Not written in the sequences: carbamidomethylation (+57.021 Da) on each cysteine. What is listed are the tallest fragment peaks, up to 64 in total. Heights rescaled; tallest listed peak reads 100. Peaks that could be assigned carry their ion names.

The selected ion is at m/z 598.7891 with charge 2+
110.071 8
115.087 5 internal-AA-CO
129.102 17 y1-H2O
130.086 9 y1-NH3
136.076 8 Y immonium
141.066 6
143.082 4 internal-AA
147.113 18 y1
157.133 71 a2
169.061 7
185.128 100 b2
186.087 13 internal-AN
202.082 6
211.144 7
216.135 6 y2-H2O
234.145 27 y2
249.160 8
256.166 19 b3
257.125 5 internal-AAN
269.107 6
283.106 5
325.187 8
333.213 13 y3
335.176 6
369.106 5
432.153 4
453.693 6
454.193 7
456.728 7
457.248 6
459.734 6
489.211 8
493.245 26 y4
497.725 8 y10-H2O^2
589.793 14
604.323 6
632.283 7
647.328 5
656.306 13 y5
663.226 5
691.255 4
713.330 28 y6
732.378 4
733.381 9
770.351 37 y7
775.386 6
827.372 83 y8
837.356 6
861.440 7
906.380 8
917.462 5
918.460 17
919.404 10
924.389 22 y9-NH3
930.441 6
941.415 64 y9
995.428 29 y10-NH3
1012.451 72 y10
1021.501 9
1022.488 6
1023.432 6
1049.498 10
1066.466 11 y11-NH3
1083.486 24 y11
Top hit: LAANGGGYCVSK
Probability: 99%
Mods: only the fixed ones
Elemental formula: C50H81N15O17S
Monoisotopic mass: 1195.5656 Da
Precursor error: -1.6 ppm
Explained intensity: 74%
Bond coverage: 11 of 11
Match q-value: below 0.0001
Protein: Retinol dehydrogenase 5 (RDH5, Q92781)
Position in protein: 168-179
Neutral mass: 1195.564 Da
Residues the ladder does not order: none

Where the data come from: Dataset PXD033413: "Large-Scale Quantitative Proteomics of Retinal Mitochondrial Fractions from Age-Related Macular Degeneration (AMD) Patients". Origin (species): Homo sapiens. Conditions of this sample: material: retinal pigment epithelium, organelle-enriched fraction; clinical group: early AMD (Minnesota Grading System stage 2). The digest was prepared with trypsin. Instrument of acquisition: Orbitrap Fusion Lumos.